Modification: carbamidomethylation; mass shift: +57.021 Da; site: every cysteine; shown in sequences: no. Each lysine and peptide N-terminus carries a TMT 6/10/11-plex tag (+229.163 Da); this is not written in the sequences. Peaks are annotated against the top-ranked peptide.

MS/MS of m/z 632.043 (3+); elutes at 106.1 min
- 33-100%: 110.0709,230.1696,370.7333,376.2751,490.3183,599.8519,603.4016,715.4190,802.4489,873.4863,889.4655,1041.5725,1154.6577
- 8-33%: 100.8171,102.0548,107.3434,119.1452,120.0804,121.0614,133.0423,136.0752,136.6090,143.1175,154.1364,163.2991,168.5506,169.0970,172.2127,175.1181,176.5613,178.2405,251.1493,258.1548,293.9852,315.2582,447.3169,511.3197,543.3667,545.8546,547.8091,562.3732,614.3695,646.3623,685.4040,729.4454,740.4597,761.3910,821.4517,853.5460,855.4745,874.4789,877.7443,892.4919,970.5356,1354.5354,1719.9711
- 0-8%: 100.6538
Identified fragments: y1 +K = 376.28; y2 +N = 490.32; y3 +L = 603.40; y4 +H = 740.46; y4 2+ = 370.73; y5 +L = 853.55; y7 2+ +PA = 511.32; b3 +SLL = 543.37; b5 +GD = 715.42; b6 +S = 802.45; b7 +A = 873.49; b8 +P = 970.54; b9 +A = 1041.57; b10 +L = 1154.66; b11 2+ +H = 646.36; b7-H2O = 855.47; internal AP = 169.10; internal LH = 251.15; Imm-H = 110.07; cleaved tag = 230.17
Putative peptide: SLLGDSAPALHLNK, 0.99
Modifications: only the fixed ones
Molecular formula: C79[13C]8H146N20[15N]2O24
Calculated monoisotopic mass: 1893.1089 Da
Explained intensity: 58%
Bond coverage: 10 of 13
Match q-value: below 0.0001
Measured neutral mass: 1893.107 Da
Stretches of unproven order: S1-L3, G4-D5

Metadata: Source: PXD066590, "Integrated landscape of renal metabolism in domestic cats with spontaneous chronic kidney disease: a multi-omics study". Species of origin: Felis catus. Recorded for this sample: material: kidney cortex. enzyme=trypsin. Instrument: Orbitrap Fusion Lumos.